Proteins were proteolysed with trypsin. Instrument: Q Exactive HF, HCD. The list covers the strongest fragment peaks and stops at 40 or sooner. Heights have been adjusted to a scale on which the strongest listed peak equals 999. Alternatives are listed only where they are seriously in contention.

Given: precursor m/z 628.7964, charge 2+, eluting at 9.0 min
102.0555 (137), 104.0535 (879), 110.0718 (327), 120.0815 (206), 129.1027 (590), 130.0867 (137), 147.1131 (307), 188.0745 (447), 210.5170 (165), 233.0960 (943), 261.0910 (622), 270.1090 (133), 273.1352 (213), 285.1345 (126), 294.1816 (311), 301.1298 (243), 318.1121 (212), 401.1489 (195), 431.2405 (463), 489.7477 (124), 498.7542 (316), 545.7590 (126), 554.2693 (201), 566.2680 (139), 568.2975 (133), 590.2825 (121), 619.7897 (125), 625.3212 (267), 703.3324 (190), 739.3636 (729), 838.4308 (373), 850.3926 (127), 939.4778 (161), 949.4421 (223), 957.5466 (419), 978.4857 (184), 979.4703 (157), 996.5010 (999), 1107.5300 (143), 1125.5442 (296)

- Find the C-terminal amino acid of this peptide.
  Lysine, symbol K.

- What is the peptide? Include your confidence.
  - MEGTVNGHHFK: 99%

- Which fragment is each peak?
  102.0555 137 E immonium
104.0535 879 M immonium
110.0718 327 H immonium
120.0815 206 F immonium
129.1027 590 y1-H2O
130.0867 137 y1-NH3
147.1131 307 y1
188.0745 447 ?
210.5170 165 ?
233.0960 943 a2
261.0910 622 b2
270.1090 133 ?
273.1352 213 ?
285.1345 126 int HF
294.1816 311 y2
301.1298 243 ?
318.1121 212 b3
401.1489 195 b4-H2O
431.2405 463 y3
489.7477 124 y9-H2O++
498.7542 316 y9++
545.7590 126 ?
554.2693 201 y10-H2O++
566.2680 139 ?
568.2975 133 y4
590.2825 121 ?
619.7897 125 precursor-H2O++
625.3212 267 y5
703.3324 190 ?
739.3636 729 y6
838.4308 373 y7
850.3926 127 ?
939.4778 161 y8
949.4421 223 ?
957.5466 419 ?
978.4857 184 y9-H2O
979.4703 157 y9-NH3
996.5010 999 y9
1107.5300 143 y10-H2O
1125.5442 296 y10

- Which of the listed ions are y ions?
  y1, y2, y3, y4, y5, y6, y7, y8, y9 and y10.